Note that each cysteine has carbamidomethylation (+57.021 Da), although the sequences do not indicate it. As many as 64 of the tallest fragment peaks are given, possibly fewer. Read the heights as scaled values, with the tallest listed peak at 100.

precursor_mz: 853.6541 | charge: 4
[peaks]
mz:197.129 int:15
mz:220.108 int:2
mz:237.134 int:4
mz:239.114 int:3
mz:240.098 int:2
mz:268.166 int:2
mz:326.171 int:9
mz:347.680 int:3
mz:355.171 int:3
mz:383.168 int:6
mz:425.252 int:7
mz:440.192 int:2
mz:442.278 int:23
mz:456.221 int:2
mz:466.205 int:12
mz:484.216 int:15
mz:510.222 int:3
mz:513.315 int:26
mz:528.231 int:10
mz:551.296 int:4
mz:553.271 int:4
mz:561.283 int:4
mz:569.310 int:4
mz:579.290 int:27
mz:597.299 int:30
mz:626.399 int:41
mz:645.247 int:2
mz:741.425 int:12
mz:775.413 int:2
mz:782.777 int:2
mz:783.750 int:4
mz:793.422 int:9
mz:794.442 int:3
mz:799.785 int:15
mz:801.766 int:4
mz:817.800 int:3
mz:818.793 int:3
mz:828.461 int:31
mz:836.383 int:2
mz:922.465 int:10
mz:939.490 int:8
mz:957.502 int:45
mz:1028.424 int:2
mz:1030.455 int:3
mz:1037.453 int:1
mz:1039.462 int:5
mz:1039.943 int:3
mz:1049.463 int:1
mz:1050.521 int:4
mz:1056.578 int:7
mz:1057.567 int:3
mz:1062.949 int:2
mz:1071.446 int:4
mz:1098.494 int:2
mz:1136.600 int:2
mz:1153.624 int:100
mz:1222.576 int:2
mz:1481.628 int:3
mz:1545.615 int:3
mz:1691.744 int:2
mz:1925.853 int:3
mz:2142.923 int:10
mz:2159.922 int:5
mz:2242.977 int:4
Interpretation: SGTHTLPVEQGDM[Oxidation]QGHFSM[Oxidation]SVPVESDIAPVAR
Reliability: confident
Modifications: oxidation on M13 and oxidation on M19; Molecular formula: C144H227N41O51S2; Calculated monoisotopic mass: 3410.5871 Da; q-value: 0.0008; Protein match: Alpha-2-macroglobulin (A2M, Q7SIH1); Species: Bos taurus; Observed mass: 3410.587 Da; Order taken from the database: S1-H4, G11-D12, M13-H16, F17-S18, M19-S20, P29-R32
Labelled peaks: 197.129 (internal-PV); 239.114 (internal-TH); 268.166 (internal-APV); 326.171 (internal-PVE); 347.680 (b7^2); 355.171 (a4); 383.168 (b4); 425.252 (y4-NH3); 442.278 (y4); 456.221 (a5); 466.205 (b5-H2O); 484.216 (b5); 513.315 (y5); 528.231 (internal-PVESD); 569.310 (a6); 579.290 (b6-H2O); 597.299 (b6); 626.399 (y6); 741.425 (y7); 775.413 (b8-H2O); 793.422 (b8); 828.461 (y8); 922.465 (b9); 939.490 (y9-H2O); 957.502 (y9); 1028.424 (b19-NH3^2); 1050.521 (b10); 1056.578 (y10); 1136.600 (y11-NH3); 1153.624 (y11); 1222.576 (b12); 1691.744 (b16); 1925.853 (b18); 2159.922 (b20)

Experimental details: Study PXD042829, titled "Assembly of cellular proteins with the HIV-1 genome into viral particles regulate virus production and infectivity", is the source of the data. The sample is from Homo sapiens. Protein digestion was performed with trypsin. The mass spectrometer used for acquisition was Q Exactive. Fragments with a clear isotope pattern were recalculated as singly charged ions.